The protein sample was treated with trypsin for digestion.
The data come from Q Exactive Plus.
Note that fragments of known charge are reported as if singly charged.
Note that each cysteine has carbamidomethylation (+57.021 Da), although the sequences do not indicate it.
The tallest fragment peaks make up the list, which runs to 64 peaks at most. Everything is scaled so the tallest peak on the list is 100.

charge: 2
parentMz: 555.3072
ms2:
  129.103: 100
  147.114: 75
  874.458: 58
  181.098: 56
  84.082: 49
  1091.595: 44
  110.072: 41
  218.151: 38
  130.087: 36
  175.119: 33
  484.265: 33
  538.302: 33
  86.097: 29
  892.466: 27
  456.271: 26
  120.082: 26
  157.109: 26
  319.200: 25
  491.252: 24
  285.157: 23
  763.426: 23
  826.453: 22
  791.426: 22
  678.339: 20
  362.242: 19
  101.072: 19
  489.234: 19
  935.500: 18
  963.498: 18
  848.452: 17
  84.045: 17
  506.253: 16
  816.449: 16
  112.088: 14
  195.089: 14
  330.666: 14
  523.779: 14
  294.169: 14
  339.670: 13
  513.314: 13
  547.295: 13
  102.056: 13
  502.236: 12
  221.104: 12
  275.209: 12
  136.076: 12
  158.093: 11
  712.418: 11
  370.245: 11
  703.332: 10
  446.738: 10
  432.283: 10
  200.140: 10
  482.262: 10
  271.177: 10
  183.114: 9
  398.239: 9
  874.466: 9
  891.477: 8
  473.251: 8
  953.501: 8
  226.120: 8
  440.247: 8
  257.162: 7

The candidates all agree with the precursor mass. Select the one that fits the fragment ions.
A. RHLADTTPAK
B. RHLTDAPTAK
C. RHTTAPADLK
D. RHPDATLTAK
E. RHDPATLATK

Option D, RHPDATLTAK.

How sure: almost certain, 99%
What each peak is:
  147.114 y1
  218.151 y2
  319.200 y3
  432.283 y4
  816.449 y8
  953.501 y9
  294.169 b2
  506.253 b4
  678.339 b6
  339.670 b6++
  791.426 b7
  892.466 b8
  446.738 b8++
  963.498 b9
  482.262 b9++
  129.103 y1-H2O
  130.087 y1-NH3
  200.140 y2-H2O
  935.500 y9-H2O
  330.666 b6-H2O++
  874.458 b8-H2O
  473.251 b9-H2O++
  763.426 a7
  84.082 K-NH3 immonium
  86.097 L/I immonium
  110.072 H immonium
  112.088 R-NH3 immonium